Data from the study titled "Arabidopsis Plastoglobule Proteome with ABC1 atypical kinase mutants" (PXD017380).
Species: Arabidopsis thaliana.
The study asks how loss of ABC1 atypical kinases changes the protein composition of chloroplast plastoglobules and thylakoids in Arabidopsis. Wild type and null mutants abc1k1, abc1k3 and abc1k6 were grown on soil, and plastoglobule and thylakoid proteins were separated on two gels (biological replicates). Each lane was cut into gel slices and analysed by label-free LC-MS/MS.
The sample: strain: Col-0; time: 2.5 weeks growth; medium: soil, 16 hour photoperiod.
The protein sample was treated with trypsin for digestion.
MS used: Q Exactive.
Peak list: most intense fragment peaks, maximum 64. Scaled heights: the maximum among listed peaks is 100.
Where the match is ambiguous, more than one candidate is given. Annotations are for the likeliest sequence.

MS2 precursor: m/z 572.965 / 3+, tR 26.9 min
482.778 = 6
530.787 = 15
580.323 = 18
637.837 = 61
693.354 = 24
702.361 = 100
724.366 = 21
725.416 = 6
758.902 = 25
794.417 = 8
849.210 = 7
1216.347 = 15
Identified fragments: 637.837 y11²⁺, 702.361 y12²⁺ +E, 794.417 y14²⁺ +LA, 693.354 b12²⁺
ID: ELAEMGLDRIAWGQK
Probability: 90%
Could also be: none
Elemental formula: C75H121N21O23S
Intensity explained: 63%
Cleavages seen: 4 of 14
Observed mass: 1715.873 Da
Stretches of unproven order: L2-A3, M5-W12, G13-K15